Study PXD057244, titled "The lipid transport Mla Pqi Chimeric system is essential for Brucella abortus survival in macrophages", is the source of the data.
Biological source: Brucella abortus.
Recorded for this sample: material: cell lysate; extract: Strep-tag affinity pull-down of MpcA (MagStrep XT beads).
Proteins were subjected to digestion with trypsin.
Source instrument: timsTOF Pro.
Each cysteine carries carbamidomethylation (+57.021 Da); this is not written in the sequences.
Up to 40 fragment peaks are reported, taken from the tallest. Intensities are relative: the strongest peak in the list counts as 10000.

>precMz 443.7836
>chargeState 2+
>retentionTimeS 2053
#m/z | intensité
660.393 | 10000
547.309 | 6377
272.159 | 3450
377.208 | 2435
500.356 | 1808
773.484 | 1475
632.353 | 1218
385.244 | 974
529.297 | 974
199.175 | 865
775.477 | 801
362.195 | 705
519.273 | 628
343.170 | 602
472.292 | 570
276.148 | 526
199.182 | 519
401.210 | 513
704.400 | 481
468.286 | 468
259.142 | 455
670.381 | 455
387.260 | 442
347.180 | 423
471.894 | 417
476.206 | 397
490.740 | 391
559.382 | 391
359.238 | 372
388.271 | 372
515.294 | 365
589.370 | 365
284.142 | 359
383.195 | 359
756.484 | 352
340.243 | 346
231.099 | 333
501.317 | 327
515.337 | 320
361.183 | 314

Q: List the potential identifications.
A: LLIGLTEK
Match probability: 99%
Runners-up: none found

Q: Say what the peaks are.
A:
199.182	a2
231.099	int TE
272.159	int GLT
377.208	y3
385.244	int IGLT
529.297	y5-H2O
547.309	y5
660.393	y6
773.484	y7

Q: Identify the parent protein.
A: Uncharacterized protein (BruAb1_0510, Q57EN3), residues 32 to 39.

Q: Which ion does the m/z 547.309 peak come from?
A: The signal at m/z 547.309 corresponds to y5, namely the last 5 residues (GLTEK), charge 1+.

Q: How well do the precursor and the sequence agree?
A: The calculated m/z equals 443.7840; accordingly, the error equals -1.0 ppm.